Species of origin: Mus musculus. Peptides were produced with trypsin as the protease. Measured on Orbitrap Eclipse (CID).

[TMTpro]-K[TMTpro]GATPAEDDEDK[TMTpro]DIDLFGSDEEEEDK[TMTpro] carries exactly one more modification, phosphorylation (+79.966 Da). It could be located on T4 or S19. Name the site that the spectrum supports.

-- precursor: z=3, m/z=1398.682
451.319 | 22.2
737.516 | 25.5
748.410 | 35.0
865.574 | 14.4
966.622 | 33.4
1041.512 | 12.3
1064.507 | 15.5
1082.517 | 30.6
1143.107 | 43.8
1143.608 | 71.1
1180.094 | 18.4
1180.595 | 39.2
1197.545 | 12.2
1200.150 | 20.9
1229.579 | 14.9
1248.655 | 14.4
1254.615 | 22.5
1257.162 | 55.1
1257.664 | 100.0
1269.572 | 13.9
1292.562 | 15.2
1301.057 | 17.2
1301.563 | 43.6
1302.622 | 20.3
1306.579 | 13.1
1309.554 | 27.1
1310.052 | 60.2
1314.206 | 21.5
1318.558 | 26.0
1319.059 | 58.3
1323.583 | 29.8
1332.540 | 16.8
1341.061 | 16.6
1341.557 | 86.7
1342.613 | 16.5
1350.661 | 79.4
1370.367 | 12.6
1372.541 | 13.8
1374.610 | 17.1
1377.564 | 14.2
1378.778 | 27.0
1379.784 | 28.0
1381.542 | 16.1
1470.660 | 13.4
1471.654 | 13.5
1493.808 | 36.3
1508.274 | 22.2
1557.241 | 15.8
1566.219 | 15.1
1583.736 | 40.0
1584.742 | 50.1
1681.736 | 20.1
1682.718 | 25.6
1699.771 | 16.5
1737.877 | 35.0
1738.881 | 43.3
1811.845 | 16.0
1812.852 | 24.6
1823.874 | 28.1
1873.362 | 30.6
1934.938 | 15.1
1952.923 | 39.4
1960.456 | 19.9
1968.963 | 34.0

The modification is placed on S19, which gives [TMTpro]-K[TMTpro]GATPAEDDEDK[TMTpro]DIDLFGS[Phospho]DEEEEDK[TMTpro]. Localization to S19 is in line with b13++ at 1143.107, b15++ at 1257.162 and b9 at 1493.808; localization to T4 is not.

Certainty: high, 99%
Fragment matches:
mz,ion
1257.664,b15++ M+1
1143.608,b13++ M+1
1257.162,b15++
1584.742,y11-H3PO4 M+1
1143.107,b13++
1738.881,b11 M+1
1583.736,y11-H3PO4
1180.595,y15-H3PO4++ M+1
1493.808,b9
1737.877,b11
966.622,b4
1082.517,y6
1323.583,y9-H3PO4
1379.784,b8 M+1
1378.778,b8
737.516,b1
1812.852,y13-H3PO4 M+1
451.319,y1
1180.094,y15-H3PO4++
1342.613,y17-NH3++
1811.845,y13-H3PO4
1064.507,y6-H2O
1248.655,b15-NH3++
865.574,b3
1471.654,y10-H3PO4 M+1
1470.660,y10-H3PO4
1197.545,y7